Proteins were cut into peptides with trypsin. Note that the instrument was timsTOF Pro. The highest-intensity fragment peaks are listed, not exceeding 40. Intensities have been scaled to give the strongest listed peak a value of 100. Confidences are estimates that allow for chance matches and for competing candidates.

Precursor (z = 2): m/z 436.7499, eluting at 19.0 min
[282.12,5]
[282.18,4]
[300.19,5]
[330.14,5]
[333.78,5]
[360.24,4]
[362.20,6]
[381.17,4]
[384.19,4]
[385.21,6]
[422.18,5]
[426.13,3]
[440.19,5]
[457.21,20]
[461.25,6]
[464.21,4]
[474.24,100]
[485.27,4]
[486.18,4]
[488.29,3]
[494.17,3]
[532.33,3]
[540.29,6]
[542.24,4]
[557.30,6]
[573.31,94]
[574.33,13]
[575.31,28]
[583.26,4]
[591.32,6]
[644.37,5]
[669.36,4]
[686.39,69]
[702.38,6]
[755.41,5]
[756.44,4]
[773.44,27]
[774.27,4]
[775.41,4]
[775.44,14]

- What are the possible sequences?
  VSLVGNAGR
Chance of being right: 99%

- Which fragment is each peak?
  474.24,y5
573.31,y6
686.39,y7
773.44,y8
300.19,b3
457.21,y5-NH3
669.36,y7-NH3
755.41,y8-H2O
282.18,b3-H2O

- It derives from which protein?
  Quinone oxidoreductase (CCNA_01640, A0A0H3C737), residues 232 to 240.